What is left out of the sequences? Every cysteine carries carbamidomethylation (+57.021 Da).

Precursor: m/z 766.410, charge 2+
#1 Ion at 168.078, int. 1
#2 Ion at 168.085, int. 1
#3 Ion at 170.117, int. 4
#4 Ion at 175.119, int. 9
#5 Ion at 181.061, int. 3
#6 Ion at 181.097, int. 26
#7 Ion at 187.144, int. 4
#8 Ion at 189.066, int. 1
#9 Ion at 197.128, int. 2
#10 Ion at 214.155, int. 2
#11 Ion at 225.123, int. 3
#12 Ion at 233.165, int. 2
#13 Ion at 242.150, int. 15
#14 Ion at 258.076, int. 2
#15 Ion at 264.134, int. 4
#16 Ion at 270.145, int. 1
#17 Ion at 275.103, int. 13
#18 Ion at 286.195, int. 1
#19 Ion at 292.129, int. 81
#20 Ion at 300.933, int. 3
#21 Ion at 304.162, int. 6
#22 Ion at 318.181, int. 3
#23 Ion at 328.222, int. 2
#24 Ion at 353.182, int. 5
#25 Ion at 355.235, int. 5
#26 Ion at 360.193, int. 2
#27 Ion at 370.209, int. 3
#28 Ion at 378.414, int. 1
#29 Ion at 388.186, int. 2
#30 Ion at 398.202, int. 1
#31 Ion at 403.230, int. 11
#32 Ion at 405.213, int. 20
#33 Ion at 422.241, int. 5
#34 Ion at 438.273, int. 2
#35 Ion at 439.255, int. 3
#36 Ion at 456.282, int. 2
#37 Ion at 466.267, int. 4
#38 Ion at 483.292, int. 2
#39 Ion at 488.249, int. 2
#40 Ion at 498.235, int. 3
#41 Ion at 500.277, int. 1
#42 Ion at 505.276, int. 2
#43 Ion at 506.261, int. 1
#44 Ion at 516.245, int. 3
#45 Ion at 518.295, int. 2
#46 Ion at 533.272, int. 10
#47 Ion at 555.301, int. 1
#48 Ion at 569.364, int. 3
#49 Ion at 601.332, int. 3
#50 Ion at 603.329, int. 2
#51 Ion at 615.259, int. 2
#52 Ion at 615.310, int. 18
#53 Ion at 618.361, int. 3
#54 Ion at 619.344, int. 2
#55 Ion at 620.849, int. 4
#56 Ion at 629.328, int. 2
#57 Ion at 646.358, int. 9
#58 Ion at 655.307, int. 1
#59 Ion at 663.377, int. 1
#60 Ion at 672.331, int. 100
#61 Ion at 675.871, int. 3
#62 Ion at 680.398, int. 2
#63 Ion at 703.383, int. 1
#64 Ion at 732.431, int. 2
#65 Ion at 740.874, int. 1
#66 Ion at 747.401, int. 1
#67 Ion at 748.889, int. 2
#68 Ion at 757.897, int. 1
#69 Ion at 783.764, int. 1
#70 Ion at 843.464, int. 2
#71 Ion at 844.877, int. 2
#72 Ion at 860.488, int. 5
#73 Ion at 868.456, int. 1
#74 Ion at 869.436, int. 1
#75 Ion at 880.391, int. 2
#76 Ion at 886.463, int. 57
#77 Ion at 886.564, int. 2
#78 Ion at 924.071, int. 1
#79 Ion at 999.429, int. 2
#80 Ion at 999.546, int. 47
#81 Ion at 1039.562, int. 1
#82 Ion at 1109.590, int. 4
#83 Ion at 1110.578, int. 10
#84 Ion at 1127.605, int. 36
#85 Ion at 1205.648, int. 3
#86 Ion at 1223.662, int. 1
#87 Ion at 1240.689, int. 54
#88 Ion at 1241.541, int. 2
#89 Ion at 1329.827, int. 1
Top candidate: YQLQLK(+86.04)GPDVER (highly likely, 90%)
Modifications: hydroxyisobutyrylation on K6
Molecular formula: C68H110N18O22
Intensity explained: 82%
Bonds covered: 9 of 11
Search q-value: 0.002
Precursor neutral mass: 1530.805 Da
What each peak is: y1 175.12, QL-CO internal 214.16, QL internal 242.15, a2 264.13, b2-NH3 275.10, b2 292.13, y2 304.16, LK(+86.04) internal 328.22, LQL internal 355.24, QLQ internal 370.21, b3-NH3 388.19, y3 403.23, b3 405.21, QLK(+86.04) internal 456.28, QLQL internal 483.29, y8++ 500.28, a4 505.28, b4-NH3 516.25, b4 533.27, y9-H2O++ 555.30, LQLK(+86.04) internal 569.36, y5 615.31, a5 618.36, y10++ 620.85, b5-NH3 629.33, b5 646.36, y6-NH3 655.31, y6 672.33, y11-H2O++ 675.87, p-NH3++ 757.90, b6-NH3 843.46, b6 860.49, y7-H2O 868.46, y7-NH3 869.44, y7 886.46, y8 999.55, y9-H2O 1109.59, y9-NH3 1110.58, y9 1127.61, y10-NH3 1223.66, y10 1240.69

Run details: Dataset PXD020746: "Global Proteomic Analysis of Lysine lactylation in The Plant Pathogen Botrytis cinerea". Sample details: organism: Botrytis cinerea; strain: B05.10; material: mycelium; genotype: wild type; medium: YEPD; extract: anti-lactyllysine enriched tryptic peptides. The digestion used trypsin. Which instrument and fragmentation? Q Exactive HF and HCD.